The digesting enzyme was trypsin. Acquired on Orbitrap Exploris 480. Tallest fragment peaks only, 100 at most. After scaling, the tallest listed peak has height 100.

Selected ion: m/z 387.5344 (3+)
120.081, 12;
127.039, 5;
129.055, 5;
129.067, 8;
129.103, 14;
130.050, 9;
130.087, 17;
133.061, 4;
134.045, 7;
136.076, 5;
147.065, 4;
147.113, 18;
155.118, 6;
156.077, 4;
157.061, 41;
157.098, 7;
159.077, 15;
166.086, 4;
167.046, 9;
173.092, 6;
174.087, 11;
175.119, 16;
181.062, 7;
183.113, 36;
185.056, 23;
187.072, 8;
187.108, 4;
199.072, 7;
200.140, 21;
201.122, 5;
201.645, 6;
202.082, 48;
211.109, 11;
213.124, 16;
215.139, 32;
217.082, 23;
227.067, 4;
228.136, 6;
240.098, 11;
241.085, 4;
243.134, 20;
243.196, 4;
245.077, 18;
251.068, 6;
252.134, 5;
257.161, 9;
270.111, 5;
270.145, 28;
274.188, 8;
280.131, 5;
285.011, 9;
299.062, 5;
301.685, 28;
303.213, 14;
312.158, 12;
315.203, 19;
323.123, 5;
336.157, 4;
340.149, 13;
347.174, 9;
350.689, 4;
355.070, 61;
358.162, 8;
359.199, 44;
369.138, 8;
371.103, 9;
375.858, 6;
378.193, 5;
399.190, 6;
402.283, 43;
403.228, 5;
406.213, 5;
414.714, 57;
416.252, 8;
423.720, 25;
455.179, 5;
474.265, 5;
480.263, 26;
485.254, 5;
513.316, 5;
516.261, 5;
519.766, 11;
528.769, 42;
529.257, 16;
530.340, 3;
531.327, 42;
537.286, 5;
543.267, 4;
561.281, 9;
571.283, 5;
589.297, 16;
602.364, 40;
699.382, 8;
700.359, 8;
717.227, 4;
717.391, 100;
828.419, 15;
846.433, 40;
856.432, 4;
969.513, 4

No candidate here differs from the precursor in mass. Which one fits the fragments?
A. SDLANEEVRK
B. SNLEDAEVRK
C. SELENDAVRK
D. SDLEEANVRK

B (SNLEDAEVRK). Matched b and y fragment ions: 6 for A, 14 for B, 6 for C and 5 for D.

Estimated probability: 99%
Marked peaks: {"y6": 717.391, "y7-H2O++": 414.714, "b2": 202.082, "y6++": 359.199, "y3": 402.283, "y4": 531.327, "y9-NH3++": 528.769, "y5": 602.364, "y7": 846.433, "LE-CO internal": 215.139, "y5++": 301.685, "y8++": 480.263, "y7++": 423.720, "ED-CO internal": 217.082, "b2-NH3": 185.056, "NL-CO internal": 200.140, "LE internal": 243.134, "y1": 147.113, "ED internal": 245.077, "y1-NH3": 130.087, "DA-CO internal": 159.077, "y7-H2O": 828.419, "y2": 303.213, "y1-H2O": 129.103, "LED-H2O internal": 340.149, "a2": 174.087, "y4-H2O++": 257.161, "LED internal": 358.162, "y6-NH3": 700.359, "DA internal": 187.072, "y6-H2O": 699.382, "NL internal": 228.136, "y3++": 201.645, "y9++": 537.286, "y4-H2O": 513.316, "ED-H2O internal": 227.067, "y6-NH3++": 350.689}